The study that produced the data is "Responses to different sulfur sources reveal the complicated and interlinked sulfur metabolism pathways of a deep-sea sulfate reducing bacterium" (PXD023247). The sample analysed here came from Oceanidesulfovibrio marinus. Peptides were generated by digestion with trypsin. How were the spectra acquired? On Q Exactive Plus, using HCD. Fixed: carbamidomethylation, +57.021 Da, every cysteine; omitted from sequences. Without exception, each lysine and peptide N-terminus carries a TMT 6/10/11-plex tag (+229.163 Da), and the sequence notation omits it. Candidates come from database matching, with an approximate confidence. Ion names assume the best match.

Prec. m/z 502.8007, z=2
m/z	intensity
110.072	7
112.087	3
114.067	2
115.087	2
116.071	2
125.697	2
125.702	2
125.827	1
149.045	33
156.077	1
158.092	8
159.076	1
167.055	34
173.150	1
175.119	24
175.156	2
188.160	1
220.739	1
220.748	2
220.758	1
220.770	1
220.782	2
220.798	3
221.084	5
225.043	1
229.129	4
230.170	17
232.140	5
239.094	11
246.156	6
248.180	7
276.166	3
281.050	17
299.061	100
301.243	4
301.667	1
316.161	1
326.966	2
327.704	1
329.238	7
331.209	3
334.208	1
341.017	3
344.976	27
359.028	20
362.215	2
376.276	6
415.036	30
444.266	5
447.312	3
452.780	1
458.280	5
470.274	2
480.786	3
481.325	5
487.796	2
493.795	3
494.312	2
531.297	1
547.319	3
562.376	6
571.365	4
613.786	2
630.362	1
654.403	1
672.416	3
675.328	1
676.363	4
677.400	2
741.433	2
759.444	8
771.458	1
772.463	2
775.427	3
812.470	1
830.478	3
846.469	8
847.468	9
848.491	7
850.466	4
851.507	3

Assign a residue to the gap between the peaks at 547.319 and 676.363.
Gap of 129.044 observed, consistent with residue mass 129.043 for glutamate (E).

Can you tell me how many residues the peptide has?
Residues: 7.

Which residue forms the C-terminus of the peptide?
R, arginine.

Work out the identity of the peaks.
m/z 175.119: y1
m/z 246.156: y2
m/z 547.319: y5
m/z 676.363: y6
m/z 329.238: b1
m/z 458.280: b2
m/z 571.365: b3
m/z 672.416: b4
m/z 759.444: b5
m/z 830.478: b6
m/z 158.092: y1-NH3
m/z 229.129: y2-NH3
m/z 316.161: y3-NH3
m/z 654.403: b4-H2O
m/z 741.433: b5-H2O
m/z 812.470: b6-H2O
m/z 301.243: a1
m/z 493.795: parent-H2O²⁺
m/z 112.087: immonium R-NH3
m/z 230.170: cleaved tag

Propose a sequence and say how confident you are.
* VEITSAR | high, 98%

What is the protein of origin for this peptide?
Glucan biosynthesis protein D (E8L03_05290, A0ABX6NCQ1), residues 468 to 474 (not unique: other genes encoding it, 1).

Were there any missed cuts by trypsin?
Count: 0.